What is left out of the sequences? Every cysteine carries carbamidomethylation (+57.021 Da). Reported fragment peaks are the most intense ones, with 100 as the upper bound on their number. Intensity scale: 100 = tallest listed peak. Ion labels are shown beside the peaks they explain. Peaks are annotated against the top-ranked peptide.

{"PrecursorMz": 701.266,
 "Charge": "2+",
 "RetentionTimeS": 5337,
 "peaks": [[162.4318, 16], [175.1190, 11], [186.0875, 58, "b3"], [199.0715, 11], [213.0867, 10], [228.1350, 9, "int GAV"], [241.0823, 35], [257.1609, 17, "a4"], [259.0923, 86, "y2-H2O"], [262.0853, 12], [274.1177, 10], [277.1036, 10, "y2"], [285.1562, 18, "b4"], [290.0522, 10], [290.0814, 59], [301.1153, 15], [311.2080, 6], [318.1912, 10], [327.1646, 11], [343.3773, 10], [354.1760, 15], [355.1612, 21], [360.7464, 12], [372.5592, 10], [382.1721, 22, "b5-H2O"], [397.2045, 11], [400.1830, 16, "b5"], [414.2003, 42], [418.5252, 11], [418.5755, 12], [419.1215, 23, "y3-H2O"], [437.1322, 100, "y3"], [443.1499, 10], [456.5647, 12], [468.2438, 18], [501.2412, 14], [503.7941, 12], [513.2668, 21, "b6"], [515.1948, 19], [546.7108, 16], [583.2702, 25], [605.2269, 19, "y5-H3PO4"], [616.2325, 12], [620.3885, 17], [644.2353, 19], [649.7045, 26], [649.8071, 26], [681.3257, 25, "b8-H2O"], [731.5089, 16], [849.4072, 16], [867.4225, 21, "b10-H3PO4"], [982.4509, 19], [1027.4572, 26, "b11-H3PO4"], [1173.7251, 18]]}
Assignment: GGAVDLGES(+79.97)VCEE
Probability correct: 0.99
Cleavages seen: 6 of 12
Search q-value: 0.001
Measured neutral mass: 1400.517 Da

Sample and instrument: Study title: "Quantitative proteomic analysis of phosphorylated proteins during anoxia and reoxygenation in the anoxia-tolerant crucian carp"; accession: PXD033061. The sample analysed here came from Carassius carassius. Proteins were digested with trypsin. What were the spectra measured on? Q Exactive.